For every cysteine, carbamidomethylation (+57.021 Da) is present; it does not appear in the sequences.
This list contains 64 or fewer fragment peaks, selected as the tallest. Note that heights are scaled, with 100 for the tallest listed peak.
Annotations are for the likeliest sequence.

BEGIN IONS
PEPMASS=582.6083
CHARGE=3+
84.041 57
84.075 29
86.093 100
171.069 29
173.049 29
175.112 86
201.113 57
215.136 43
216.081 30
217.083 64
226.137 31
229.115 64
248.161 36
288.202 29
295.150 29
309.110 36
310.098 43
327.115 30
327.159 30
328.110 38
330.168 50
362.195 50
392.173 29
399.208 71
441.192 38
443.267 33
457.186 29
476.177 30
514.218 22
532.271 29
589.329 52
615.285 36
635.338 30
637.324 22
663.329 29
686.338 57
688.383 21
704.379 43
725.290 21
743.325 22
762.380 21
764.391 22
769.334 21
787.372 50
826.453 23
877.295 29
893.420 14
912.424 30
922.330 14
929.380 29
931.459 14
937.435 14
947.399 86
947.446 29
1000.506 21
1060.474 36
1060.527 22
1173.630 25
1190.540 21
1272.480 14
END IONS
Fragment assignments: 399.208 -> y3, 615.285 -> y5, 787.372 -> y7, 947.399 -> y8, 1060.474 -> y9, 229.115 -> b2, 686.338 -> b6, 295.150 -> y2-NH3, 929.380 -> y8-H2O, 330.168 -> int(SEL)
Possible peptides:
1. VEQSELLCTATDSHR (90%)
Modifications: only the fixed ones
Elemental formula: C70H116N22O28S
Monoisotopic mass: 1744.8050 Da
Matched intensity: 24%
Bonds covered: 6 of 14
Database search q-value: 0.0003

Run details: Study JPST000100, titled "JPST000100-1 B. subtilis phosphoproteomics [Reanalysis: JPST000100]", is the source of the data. This sample is of Bacillus subtilis origin. Experimental condition: extract: phosphopeptide enrichment. Digestion: trypsin. For these measurements the instrument was TripleTOF 5600.